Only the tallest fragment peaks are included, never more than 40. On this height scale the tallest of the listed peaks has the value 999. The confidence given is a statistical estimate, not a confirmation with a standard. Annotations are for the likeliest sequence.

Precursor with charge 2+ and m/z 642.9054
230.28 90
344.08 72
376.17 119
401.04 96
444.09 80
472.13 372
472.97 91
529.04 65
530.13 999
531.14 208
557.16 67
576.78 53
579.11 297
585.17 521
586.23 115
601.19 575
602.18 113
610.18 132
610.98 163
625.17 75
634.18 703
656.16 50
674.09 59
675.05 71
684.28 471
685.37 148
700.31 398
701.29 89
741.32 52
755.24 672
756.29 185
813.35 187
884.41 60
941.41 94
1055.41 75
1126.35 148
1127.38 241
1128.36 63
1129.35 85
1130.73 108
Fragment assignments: 530.13 is y(3)+ | 755.24 is b(6)+ | 601.19 is y(4)+ | 585.17 is b(4)+ | 684.28 is b(5)+ | 700.31 is y(5)+ | 472.13 is b(3)+ | 531.14 is y(3)+ 13C | 813.35 is y(6)+ | 756.29 is b(6)+ 13C | 685.37 is b(5)+ 13C | 376.17 is y(1)+ | 586.23 is b(4)+ 13C | 602.18 is y(4)+ 13C | 401.04 is b(2)+ | 941.41 is y(8)+ | 472.97 is b(3)+ 13C | 701.29 is y(5)+ 13C | 444.09 is a(3)+ | 344.08 is b(1)+ | 557.16 is a(4)+ | 884.41 is y(7)+
Assignment: [+229.1629]-NGAIVAPGK[+229.1629], near certain
Formula: C52[13C]8H103N13[15N]2O15; Mass error: -0.4 ppm; Intensity explained: 69%; From protein: Trinucleotide repeat-containing gene 6B protein (TNRC6B, Q9UPQ9); Residues: 1419-1427; Protein's organism: Homo sapiens; Neutral mass: 1283.796 Da

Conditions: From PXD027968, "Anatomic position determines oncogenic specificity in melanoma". Biological source: Homo sapiens. Sample conditions: strain: WM3918; material: melanoma cells; genotype: CRKL overexpression; extract: anti-V5 immunoprecipitation; multiplexed groups: V5-tagged CRKL bait (6 replicates) and untagged CRKL control (5 replicates). Peptides were produced with trypsin as the protease. Fragment spectra were generated by CID and measured on Orbitrap Fusion Lumos. MS2 resolution: low (0.5 m/z tolerance).